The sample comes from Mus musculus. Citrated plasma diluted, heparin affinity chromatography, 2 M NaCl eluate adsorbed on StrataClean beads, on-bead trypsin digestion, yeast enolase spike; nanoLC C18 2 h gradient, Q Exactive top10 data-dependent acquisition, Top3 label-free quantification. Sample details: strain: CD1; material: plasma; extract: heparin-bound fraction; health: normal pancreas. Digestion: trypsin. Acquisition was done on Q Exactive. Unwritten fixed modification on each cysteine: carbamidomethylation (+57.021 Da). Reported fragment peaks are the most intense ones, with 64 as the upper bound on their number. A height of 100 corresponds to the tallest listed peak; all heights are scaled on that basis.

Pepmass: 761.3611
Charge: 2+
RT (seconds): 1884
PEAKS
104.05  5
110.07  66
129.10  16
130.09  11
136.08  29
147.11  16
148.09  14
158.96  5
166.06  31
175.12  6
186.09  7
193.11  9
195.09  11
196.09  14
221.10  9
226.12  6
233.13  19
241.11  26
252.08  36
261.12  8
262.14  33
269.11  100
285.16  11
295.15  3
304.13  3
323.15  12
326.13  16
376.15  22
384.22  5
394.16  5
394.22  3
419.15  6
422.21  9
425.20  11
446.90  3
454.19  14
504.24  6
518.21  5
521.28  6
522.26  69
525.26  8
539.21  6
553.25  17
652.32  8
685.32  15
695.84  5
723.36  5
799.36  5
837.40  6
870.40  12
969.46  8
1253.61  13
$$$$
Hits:
1. MHGGAVVANYPYDK | 99%
Modified residues: none; Formula: C68H100N18O20S; Explained intensity: 78%; Organism: Mus musculus
Labelled peaks:
104.05 imm M
110.07 imm H
129.10 y1-H2O
130.09 y1-NH3
136.08 imm Y
147.11 y1
186.09 internal-AN
195.09 internal-HG
233.13 internal-YP-CO
241.11 a2
261.12 internal-YP
262.14 y2
269.11 b2
285.16 internal-VAN
323.15 internal-HGGA
326.13 b3
376.15 internal-PYD
384.22 internal-VVAN
425.20 y3
454.19 b5
504.24 y4-H2O
522.26 y4
525.26 a6
539.21 internal-YPYD
553.25 b6
652.32 b7
685.32 y5
695.84 y13^2
723.36 b8
799.36 y6
837.40 b9
870.40 y7
969.46 y8
1253.61 y12